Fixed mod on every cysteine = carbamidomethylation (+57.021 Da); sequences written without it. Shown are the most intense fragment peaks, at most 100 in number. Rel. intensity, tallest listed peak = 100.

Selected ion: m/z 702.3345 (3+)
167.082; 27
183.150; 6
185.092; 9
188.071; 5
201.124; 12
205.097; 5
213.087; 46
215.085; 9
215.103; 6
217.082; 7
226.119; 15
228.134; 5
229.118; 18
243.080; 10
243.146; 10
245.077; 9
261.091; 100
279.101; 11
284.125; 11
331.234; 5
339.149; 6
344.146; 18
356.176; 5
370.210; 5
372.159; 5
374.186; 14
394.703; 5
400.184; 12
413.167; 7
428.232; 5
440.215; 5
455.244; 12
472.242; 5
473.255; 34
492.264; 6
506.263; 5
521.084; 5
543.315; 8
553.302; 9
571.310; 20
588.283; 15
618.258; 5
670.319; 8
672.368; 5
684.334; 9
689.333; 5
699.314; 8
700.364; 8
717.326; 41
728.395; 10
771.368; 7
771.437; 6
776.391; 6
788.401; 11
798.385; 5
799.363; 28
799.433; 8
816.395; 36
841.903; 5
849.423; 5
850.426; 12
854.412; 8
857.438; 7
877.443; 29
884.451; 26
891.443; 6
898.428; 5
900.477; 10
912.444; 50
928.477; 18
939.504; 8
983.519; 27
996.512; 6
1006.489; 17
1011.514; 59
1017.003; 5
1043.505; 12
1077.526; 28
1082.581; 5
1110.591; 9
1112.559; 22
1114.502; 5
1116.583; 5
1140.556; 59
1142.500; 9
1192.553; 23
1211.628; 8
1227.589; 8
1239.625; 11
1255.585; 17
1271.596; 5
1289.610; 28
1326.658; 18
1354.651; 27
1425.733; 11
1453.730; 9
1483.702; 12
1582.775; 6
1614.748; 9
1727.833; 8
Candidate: MNKVDEVPDAETRELVEM (near certain)
Monoisotopic mass: 2103.9817 Da; Intensity explained: 38%; Backbone bonds with an ion: 12 of 17; Specificity: one end was not made by the enzyme; Order not shown by the fragments: M1-K3, T12-E14, E17-M18
Interpreted peaks:
261.091 → y2-H2O
279.101 → y2
284.125 → internal-PDA
344.146 → internal-VDE
356.176 → b3-H2O
374.186 → b3
400.184 → b7-NH3(2+)
413.167 → internal-PDAE
455.244 → b4-H2O
472.242 → internal-KVDE
473.255 → b4
588.283 → b5
670.319 → internal-PDAETR
689.333 → a6
699.314 → b6-H2O
717.326 → b6
788.401 → a7
798.385 → b7-H2O
799.363 → b7-NH3
816.395 → b7
877.443 → y7
1006.489 → y8
1077.526 → y9
1192.553 → y10
1271.596 → y11-H2O
1289.610 → y11
1614.748 → b14
1727.833 → b15

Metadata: The specimen is from Caenorhabditis elegans. Recorded for this sample: strain: syp-4::ha(ie29); gfp::cosa-1(meIs8); genotype: HA-tagged SYP-4, GFP-tagged COSA-1; material: meiotic nuclei from germline; time: young adult (48 hours after L1); medium: peptone-enriched nematode growth medium with E. coli OP50; treatment: bait: anti-HA antibody (SYP-4::HA); extract: anti-HA immunoprecipitation, in-gel digestion. Proteins were digested with chymotrypsin.